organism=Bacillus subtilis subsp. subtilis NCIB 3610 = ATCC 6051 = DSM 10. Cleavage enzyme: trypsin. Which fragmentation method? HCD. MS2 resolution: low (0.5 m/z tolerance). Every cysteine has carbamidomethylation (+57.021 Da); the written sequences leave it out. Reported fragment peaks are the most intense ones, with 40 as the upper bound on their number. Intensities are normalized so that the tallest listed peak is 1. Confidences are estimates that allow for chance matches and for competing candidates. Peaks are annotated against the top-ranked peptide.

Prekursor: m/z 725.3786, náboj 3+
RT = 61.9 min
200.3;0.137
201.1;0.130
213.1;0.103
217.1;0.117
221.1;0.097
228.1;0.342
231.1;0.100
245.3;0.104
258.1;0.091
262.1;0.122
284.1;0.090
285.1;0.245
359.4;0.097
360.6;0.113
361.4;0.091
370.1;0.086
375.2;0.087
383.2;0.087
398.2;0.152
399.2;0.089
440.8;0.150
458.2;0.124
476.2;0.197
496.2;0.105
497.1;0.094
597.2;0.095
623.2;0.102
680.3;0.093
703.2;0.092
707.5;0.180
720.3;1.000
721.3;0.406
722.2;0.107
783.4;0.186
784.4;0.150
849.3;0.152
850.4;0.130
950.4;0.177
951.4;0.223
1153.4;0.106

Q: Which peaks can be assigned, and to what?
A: y6 = 720.3, y6 iso1 = 721.3, b2 = 228.1, b3 = 285.1, y4 = 476.2, y8 = 950.4, b4 = 398.2, y7 = 849.3, y4-H2O = 458.2, y2 = 262.1, y6++ = 360.6, y5 = 623.2, y3 = 375.2

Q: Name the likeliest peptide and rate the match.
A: NIGLVGTFSTSFTEPFTISR (prob. 99%)

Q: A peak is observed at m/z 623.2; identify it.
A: You are looking at y5 at m/z 623.2, which corresponds to the last 5 residues (FTISR), charge 1+.